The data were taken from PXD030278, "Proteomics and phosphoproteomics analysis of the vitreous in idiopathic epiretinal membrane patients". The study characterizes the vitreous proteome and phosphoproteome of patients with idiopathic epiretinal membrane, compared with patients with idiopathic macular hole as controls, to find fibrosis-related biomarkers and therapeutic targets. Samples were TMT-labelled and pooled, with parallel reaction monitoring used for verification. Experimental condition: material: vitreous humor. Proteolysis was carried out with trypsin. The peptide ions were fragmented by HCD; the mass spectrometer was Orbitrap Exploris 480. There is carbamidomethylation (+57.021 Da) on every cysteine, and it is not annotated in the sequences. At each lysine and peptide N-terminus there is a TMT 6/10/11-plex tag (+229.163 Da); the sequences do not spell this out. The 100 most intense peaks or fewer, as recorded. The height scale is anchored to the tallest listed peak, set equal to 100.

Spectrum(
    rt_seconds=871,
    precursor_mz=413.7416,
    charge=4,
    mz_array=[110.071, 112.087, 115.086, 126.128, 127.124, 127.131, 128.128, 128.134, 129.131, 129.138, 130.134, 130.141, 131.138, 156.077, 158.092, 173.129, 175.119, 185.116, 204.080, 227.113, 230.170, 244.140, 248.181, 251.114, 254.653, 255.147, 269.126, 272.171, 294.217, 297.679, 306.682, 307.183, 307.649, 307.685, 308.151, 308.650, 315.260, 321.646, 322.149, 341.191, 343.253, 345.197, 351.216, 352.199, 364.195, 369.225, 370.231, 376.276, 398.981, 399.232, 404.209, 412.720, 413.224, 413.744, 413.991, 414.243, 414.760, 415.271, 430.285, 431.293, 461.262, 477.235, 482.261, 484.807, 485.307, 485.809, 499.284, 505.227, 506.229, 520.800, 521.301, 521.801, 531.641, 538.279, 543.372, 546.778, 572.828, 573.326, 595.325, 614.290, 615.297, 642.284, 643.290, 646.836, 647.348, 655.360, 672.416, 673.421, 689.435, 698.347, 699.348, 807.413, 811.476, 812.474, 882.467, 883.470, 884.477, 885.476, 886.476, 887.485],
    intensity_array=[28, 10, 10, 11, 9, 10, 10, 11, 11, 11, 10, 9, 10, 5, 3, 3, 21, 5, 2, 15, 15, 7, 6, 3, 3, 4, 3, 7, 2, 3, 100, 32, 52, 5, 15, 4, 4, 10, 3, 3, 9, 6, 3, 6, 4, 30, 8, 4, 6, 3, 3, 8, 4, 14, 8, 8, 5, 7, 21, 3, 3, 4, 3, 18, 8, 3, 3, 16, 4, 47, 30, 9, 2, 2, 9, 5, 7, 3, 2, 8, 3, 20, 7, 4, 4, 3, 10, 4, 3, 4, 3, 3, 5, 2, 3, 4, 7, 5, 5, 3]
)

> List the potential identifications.
LSIERPDSRPPR (confident, 99%)

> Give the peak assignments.
306.68  y5 2+
520.80  b7 2+
307.18  y5 2+ M+1
369.23  y3
521.30  b7 2+ M+1
430.29  b2
175.12  y1
230.17  cleaved tag
413.74  parent 4+
126.13  tag reporter
129.14  tag reporter
129.13  tag reporter
128.13  tag reporter
128.13  tag reporter
131.14  tag reporter
130.13  tag reporter
127.13  tag reporter
112.09  imm(R-NH3)
672.42  b4
127.12  tag reporter
343.25  b1
543.37  b3
130.14  tag reporter
521.80  b7 2+ M+2
414.24  parent 4+ M+2
413.99  parent 4+ M+1
370.23  y3 M+1
244.14  internal SR
272.17  y2
352.20  y3-NH3
185.12  y3 2+
307.69  y5 2+ M+2
546.78  y9-NH3 2+
811.48  b5-NH3
673.42  b4 M+1
255.15  y2-NH3
315.26  a1
646.84  y11-NH3 2+
364.20  y6 2+
158.09  y1-NH3
254.65  y4-NH3 2+
655.36  y11 2+
351.22  y3-H2O
297.68  y5-H2O 2+
404.21  y7-NH3 2+
341.19  internal SRP
807.41  y7-NH3
482.26  y8-NH3 2+
399.23  internal IER
812.47  b5-NH3 M+1
595.33  y5-NH3

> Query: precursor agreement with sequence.
Taking 413.7415 as the calculated m/z, the error equals +0.3 ppm.